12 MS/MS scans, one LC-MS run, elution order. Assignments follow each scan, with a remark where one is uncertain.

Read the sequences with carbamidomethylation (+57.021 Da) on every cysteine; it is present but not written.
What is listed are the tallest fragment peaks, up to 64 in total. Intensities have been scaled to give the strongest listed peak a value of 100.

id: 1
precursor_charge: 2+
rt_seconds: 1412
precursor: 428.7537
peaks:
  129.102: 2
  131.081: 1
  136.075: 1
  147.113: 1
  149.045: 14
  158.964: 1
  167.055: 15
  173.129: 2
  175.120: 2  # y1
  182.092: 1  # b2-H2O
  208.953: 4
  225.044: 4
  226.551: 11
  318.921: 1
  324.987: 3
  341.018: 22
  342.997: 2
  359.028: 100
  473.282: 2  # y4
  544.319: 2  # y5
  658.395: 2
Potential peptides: {"QALAGLQR": "strong"}
Elemental formula: C36H65N13O11
Error: +0.2 ppm
Backbone bonds with an ion: 3 of 7

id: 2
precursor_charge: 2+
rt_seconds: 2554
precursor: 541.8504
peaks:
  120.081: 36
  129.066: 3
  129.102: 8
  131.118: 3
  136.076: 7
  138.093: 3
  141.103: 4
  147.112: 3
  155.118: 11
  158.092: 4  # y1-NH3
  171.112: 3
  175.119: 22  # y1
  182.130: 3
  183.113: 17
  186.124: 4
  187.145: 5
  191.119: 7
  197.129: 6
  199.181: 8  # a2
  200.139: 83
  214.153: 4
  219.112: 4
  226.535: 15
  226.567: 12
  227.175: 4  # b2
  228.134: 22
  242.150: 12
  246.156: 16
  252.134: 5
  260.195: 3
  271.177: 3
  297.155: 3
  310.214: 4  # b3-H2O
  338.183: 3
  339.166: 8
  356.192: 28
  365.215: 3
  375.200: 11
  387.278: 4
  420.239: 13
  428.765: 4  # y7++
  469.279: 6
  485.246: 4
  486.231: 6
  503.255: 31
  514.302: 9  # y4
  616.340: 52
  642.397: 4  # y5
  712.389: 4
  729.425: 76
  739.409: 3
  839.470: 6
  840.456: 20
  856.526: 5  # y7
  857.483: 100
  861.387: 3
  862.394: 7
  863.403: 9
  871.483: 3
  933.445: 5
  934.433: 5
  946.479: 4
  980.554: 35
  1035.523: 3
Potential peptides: {"LLTLKPLER": "strong"}
Elemental formula: C50H91N13O13
Error: +0.3 ppm
Backbone bonds with an ion: 4 of 8
Probably mixed in: NLQLIQEAR (2+, m/z 542.81): 228.134 (b2), 246.156 (y2), 356.192 (b3), 375.200 (y3), 469.279 (b4), 503.255 (y4), 616.340 (y5), 729.425 (y6), 857.483 (y7)

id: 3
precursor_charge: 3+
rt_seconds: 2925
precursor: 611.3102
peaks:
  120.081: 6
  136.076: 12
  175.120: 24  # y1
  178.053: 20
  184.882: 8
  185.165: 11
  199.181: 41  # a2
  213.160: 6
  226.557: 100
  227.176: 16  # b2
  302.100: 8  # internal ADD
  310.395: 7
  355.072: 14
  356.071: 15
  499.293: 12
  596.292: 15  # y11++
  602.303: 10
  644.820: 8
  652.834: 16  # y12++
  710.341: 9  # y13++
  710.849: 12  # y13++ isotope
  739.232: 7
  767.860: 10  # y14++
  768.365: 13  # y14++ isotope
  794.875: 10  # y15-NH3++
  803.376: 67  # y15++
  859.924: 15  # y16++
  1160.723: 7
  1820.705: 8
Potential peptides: {"LLADDLATATDSAQRDR": "strong"}
Elemental formula: C74H126N24O30
Error: +0.9 ppm
Backbone bonds with an ion: 7 of 16

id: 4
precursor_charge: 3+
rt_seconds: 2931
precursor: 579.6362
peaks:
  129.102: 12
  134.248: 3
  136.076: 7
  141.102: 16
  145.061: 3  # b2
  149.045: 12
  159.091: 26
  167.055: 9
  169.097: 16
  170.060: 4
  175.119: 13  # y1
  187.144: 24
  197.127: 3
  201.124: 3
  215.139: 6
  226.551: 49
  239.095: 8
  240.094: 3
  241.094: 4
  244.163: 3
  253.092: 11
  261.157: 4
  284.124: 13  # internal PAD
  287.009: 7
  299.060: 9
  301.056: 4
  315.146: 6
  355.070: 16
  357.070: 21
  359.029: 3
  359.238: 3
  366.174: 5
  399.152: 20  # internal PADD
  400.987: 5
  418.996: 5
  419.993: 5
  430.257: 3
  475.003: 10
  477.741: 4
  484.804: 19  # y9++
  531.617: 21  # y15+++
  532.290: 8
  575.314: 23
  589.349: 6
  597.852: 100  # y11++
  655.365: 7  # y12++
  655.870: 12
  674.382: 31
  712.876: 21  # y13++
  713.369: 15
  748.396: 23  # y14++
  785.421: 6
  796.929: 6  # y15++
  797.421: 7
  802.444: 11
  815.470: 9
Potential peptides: {"GSPADDPEGPVISAIRR": "strong"}
Elemental formula: C73H121N23O26
Error: +0.8 ppm
Backbone bonds with an ion: 7 of 16

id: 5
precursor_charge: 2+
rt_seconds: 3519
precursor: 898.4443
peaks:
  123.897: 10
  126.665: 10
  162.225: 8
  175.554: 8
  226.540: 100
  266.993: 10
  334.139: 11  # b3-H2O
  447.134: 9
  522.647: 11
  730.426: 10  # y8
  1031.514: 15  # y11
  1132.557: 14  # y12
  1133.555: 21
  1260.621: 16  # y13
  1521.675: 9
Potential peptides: {"YTSALQTGEDASGLGLGR": "weak"}

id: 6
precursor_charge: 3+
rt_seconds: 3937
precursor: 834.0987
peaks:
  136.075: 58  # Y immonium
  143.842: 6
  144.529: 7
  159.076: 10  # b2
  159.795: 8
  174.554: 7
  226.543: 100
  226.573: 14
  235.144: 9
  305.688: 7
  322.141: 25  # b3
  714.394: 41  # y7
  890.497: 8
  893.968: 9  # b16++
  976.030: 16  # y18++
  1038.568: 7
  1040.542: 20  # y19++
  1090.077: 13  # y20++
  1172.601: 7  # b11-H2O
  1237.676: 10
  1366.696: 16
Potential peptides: {"SAYVEGDILKNERVPDPGAWGVK": "weak"}

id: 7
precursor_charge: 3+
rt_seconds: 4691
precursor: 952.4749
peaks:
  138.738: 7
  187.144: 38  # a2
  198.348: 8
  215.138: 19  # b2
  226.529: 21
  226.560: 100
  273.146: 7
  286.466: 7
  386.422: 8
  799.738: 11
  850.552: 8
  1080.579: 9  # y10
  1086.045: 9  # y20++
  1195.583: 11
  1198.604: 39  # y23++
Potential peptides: {"TLSASPGAATCSVESLKDGLDFTGTITR": "weak"}

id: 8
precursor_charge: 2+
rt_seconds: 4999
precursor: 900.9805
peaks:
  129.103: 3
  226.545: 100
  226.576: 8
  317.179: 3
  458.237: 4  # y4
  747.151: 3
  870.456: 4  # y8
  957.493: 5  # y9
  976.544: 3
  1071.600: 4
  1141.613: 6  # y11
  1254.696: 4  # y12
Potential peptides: {"AMGSTVLALSIAEVPEGR": "strong"}
Elemental formula: C77H133N21O26S
Error: +0.7 ppm
Backbone bonds with an ion: 5 of 17

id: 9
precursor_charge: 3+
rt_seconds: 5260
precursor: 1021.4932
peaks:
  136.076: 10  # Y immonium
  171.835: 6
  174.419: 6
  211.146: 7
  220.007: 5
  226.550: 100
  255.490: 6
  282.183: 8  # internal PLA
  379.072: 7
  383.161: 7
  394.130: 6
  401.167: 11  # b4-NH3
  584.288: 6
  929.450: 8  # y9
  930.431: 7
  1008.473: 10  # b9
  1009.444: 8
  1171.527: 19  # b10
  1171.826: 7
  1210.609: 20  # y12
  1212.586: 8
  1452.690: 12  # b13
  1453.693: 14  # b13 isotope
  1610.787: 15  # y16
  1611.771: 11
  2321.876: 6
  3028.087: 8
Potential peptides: {"KSDSFQSDIYPLAPSSEPALSAGEFFSGK": "weak"}

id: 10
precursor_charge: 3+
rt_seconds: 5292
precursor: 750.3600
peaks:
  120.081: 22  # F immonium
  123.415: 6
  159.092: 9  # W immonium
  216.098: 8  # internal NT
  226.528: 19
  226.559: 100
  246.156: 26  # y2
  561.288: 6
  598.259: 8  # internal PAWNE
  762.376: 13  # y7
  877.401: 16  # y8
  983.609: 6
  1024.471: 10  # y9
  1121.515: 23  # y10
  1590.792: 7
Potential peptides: {"VGFLNPAWNEPFDSNTVDAR": "strong"}
Elemental formula: C101H145N27O32
Error: +1.5 ppm
Backbone bonds with an ion: 5 of 19

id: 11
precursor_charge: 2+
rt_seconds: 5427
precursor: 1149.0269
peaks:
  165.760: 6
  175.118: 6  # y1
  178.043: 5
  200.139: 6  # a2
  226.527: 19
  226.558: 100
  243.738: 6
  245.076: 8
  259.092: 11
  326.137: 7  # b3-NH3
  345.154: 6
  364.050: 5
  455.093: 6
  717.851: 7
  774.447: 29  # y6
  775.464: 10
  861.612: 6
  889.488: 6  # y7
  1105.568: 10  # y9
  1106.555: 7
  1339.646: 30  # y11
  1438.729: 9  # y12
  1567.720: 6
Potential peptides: {"QVDEEEEVSFSEDPIEFIR": "strong"}
Elemental formula: C100H149N23O39
Error: +0.4 ppm
Backbone bonds with an ion: 6 of 18

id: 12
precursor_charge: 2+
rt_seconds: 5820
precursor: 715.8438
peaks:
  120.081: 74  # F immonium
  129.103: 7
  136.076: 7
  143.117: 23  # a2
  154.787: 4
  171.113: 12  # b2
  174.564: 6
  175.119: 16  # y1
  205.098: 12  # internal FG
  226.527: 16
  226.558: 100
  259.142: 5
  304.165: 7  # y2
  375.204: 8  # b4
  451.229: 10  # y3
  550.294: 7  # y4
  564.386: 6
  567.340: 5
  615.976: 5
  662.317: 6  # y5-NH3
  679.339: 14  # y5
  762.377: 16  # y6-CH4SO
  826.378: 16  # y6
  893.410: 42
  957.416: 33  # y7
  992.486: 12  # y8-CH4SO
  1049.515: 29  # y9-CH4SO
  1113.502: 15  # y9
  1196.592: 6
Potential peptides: {"GLFGVMM(+15.99)EVFER": "strong"}
Elemental formula: C64H99N15O18S2
Error: -0.2 ppm
Backbone bonds with an ion: 10 of 11

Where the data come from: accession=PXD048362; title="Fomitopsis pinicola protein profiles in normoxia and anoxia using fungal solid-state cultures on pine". The biological source of the sample is Fomitopsis pinicola. Proteins run briefly into SDS-PAGE, excised as a single band, trypsin digested; peptides analysed by LC-MS/MS on an Orbitrap (Q-Exactive HF / Exploris 480). The peptides come from proteins digested with trypsin. Mass spectrometer: Orbitrap Exploris 480.